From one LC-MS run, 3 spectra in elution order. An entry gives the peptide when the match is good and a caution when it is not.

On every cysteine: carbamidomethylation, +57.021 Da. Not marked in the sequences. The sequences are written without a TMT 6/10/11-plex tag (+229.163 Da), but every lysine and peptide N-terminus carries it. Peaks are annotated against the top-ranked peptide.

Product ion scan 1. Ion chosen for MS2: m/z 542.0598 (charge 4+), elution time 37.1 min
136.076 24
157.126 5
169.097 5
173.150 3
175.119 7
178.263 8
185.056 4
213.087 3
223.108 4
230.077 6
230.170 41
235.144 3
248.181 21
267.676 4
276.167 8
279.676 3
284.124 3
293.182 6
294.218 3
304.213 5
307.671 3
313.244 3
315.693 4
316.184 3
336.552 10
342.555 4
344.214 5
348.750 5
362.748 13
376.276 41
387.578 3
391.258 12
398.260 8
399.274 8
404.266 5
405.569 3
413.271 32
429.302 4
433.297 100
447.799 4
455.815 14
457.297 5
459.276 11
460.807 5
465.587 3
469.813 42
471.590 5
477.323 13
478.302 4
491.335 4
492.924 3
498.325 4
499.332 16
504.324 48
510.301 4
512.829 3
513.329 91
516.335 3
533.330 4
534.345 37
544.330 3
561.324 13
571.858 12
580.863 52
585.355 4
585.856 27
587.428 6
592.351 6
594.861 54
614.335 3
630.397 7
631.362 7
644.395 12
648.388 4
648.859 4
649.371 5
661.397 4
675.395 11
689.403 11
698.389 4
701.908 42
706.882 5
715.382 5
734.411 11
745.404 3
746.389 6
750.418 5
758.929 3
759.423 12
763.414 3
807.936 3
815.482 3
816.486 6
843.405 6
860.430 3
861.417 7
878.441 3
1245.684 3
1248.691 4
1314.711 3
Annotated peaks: [(136.08, "imm(Y)"), (230.08, "internal-DN"), (230.17, "whole tag"), (267.68, "y3 2+"), (294.22, "b1 2+"), (316.18, "y4-H2O 2+"), (342.56, "b5 3+"), (362.75, "b2 2+"), (376.28, "y1"), (404.27, "b3-H2O 2+"), (413.27, "b3 2+"), (433.30, "y2"), (460.81, "b4-H2O 2+"), (469.81, "b4 2+"), (504.32, "b5-H2O 2+"), (513.33, "b5 2+"), (516.34, "y3-H2O"), (534.35, "y3"), (585.86, "b6-H2O 2+"), (587.43, "b1"), (594.86, "b6 2+"), (631.36, "y4-H2O"), (644.40, "b7 2+"), (649.37, "y4"), (701.91, "b8 2+"), (745.40, "y5-H2O"), (746.39, "y5-NH3"), (750.42, "b9-NH3 2+"), (758.93, "b9 2+"), (763.41, "y5"), (807.94, "b10-NH3 2+"), (860.43, "y6-H2O"), (861.42, "y6-NH3"), (878.44, "y6")]
Best hit: KHTLSYVDNN[+0.9840]TGK (confidence 70%) / KHTLSYVDN[+0.9840]NTGK (confidence 25%)
Observed mass: 2164.210 Da

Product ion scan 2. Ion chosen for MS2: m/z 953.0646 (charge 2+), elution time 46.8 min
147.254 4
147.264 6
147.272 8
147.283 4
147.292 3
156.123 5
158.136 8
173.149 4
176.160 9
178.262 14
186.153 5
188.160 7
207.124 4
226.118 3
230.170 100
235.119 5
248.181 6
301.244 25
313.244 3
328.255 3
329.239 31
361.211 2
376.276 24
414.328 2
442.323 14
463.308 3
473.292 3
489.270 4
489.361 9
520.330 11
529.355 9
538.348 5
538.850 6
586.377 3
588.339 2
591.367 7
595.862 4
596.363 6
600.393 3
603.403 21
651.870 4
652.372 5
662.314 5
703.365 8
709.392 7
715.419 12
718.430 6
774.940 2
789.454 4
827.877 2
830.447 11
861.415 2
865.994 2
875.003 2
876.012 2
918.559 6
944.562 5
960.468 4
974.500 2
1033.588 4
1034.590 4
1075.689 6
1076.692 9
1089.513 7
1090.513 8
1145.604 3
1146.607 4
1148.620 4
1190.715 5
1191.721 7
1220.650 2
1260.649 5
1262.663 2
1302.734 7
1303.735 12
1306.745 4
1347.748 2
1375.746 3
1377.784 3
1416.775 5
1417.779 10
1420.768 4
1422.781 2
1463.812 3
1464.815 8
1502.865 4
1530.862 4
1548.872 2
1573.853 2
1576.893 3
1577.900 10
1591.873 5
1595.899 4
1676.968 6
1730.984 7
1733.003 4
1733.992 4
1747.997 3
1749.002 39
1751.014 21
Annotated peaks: [(230.17, "whole tag"), (301.24, "a1"), (329.24, "b1"), (376.28, "y1"), (414.33, "a2"), (442.32, "b2"), (489.36, "y2"), (529.36, "b3"), (538.35, "y5 2+"), (538.85, "y5 2+ 13C"), (586.38, "y3-NH3"), (595.86, "y6 2+"), (600.39, "b4"), (603.40, "y3"), (651.87, "b8 2+"), (652.37, "b8 2+ 13C"), (715.42, "b5"), (718.43, "y4"), (830.45, "b6"), (944.56, "precursor-NH3 2+"), (1075.69, "y5"), (1190.72, "y6"), (1191.72, "y6 13C"), (1302.73, "b8"), (1416.78, "b9"), (1463.81, "y9"), (1576.89, "y10")]
Best hit: VLSADDKN[+0.9840]NIK (confidence 99%)
Matched intensity: 45% | Observed mass: 1904.115 Da | Residues the ladder does not order: none

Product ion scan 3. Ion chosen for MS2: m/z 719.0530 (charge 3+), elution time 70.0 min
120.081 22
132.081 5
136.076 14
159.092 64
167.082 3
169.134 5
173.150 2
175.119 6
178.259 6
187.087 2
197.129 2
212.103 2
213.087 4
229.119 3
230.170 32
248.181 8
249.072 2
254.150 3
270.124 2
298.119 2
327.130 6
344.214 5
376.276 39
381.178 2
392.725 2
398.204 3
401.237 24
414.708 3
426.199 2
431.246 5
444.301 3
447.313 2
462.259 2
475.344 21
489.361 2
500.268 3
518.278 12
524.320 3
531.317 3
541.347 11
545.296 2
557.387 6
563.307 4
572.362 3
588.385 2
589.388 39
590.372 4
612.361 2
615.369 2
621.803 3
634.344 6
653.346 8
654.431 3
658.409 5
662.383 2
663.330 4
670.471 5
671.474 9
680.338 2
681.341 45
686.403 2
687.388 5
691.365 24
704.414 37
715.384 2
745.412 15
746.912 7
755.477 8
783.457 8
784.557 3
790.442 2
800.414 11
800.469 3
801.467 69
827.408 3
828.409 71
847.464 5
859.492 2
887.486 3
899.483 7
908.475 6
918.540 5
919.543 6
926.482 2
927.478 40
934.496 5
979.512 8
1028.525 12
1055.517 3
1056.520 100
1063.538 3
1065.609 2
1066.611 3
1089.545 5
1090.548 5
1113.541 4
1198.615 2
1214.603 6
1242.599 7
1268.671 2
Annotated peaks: [(120.08, "imm(F)"), (136.08, "imm(Y)"), (175.12, "y1"), (230.17, "whole tag"), (462.26, "b2"), (524.32, "y5-NH3"), (541.35, "y5"), (545.30, "b3-H2O"), (563.31, "b3"), (634.34, "b4"), (654.43, "y6"), (691.37, "b5"), (755.48, "y7"), (859.49, "a7"), (887.49, "b7"), (918.54, "y8"), (919.54, "y8 13C"), (1065.61, "y9"), (1066.61, "y9 13C"), (1089.55, "b9"), (1090.55, "b9 13C")]
Best hit: MTTAGPVSDFYTLPVGIR isolated at M+1 (confidence 90%)
Matched intensity: 17% | Observed mass: 2154.137 Da (M+1 peak) | Residues the ladder does not order: M1-T2, P6-V7, S8-D9, P14-I17
Another precursor seems to contribute: NSSYFVEWIPNNVK (3+, m/z 719.06): y1 376.28, b2 431.25, y2 475.34, b3 518.28, y3 589.39, b4 681.34, b5 828.41, b6 927.48, b7 1056.52, b8 1242.60

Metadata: The sample was obtained from Cricetulus griseus. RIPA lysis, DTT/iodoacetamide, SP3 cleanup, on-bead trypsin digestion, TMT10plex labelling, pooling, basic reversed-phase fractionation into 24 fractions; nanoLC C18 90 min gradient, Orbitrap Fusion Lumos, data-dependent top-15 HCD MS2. Experimental condition: tmt channels: CHO-K1-IgG cells, CHL-YN-IgG cells, lung tissue (triplicates); fraction: 12. Protease used: trypsin. Fragmentation was carried out by HCD, with Orbitrap Fusion Lumos as the instrument.